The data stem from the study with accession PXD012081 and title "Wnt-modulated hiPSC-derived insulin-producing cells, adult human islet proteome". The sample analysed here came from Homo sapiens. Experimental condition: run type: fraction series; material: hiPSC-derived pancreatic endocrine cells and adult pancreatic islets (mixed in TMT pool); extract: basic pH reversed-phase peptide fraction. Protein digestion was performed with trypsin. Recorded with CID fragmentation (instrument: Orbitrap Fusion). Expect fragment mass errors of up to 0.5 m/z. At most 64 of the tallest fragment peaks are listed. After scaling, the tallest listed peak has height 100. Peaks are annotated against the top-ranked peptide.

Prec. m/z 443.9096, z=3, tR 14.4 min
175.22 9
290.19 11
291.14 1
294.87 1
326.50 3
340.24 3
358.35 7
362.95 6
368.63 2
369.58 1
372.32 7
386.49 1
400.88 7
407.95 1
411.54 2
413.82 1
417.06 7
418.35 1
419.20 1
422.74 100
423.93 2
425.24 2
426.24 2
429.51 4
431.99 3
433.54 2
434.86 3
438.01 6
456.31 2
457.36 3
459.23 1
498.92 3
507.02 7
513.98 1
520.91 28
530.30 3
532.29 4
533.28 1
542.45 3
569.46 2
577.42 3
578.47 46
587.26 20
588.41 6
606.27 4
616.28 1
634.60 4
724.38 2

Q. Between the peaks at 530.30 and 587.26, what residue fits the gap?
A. It works out to 56.96, which fits glycine (G) (residue mass 57.02).

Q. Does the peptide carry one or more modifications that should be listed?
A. Yes. What should be reported: a TMT 6/10/11-plex tag on the N-terminus and oxidation on M3.

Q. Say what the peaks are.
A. [(175.22, "y1"), (530.30, "y4"), (587.26, "y5"), (358.35, "b1"), (606.27, "b3"), (372.32, "b4²⁺"), (400.88, "b5²⁺"), (457.36, "b6²⁺"), (578.47, "b8²⁺"), (588.41, "y5 M+1")]

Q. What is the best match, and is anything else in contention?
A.
* [TMT6plex]-QTM[Oxidation]HGILER (0.99)

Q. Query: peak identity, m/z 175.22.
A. The m/z 175.22 peak is y1, meaning the last residue (R), charge 1+.

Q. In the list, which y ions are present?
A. y1, y4 and y5.

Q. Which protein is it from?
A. Fructose-2,6-bisphosphatase TIGAR (TIGAR, Q9NQ88), residues 64 to 72.